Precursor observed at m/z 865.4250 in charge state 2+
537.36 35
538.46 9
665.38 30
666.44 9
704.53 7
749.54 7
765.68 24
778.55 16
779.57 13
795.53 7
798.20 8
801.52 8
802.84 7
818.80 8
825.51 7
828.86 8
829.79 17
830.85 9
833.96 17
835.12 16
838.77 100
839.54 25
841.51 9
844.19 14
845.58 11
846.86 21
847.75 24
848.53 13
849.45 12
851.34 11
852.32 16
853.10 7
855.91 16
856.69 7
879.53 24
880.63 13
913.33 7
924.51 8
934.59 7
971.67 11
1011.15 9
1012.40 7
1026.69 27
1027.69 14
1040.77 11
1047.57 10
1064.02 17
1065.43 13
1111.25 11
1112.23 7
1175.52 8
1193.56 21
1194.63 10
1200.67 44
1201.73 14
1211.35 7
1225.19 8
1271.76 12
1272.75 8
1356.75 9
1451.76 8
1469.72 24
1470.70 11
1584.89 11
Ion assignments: 537.36 y4 | 665.38 y5 +Q | 778.55 y6 +L | 879.53 y7 +T | 1026.69 y8 +F | 1200.67 y9 +C(+71.04) | 1271.76 y10 +A | 765.68 y12²⁺ +EE | 704.53 b6 | 851.34 b7 +F | 1065.43 b9 +TL | 1193.56 b10 +Q | 1356.75 b11 +Y | 1469.72 b12 +L | 934.59 b8-H2O | 1047.57 b9-H2O | 1175.52 b10-H2O | 1451.76 b12-H2O | 924.51 a8 | 538.46 y4 isotope | 666.44 y5 isotope | 880.63 y7 isotope | 1027.69 y8 isotope | 1194.63 b10 isotope | 1201.73 y9 isotope | 1272.75 y10 isotope | 1470.70 b12 isotope
Peptide call: SIEEAC(+71.04)FTLQYLNK
Estimated probability: 90%
Molecular formula: C77H120N18O25S
Calculated mass: 1728.8393 Da
Precursor mass error: -2.2 ppm
Share of listed intensity explained: 45%
Organism: Mus musculus
Precursor neutral mass: 1728.835 Da
Order not shown by the fragments: S1-I2, N13-K14

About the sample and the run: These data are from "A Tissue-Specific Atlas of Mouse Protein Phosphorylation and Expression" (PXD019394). This one is from Mus musculus. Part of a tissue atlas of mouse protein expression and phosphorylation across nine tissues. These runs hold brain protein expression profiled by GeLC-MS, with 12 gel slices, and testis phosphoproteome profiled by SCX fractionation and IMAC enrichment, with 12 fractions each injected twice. Conditions of this sample: run type: fraction series; material: brain; extract: whole proteome, in-gel tryptic digest; fraction: 1. Digestion enzyme: trypsin. Instrument: LTQ Orbitrap; fragmentation: CID. Fragments were measured at unit resolution, so match them within 0.5 m/z.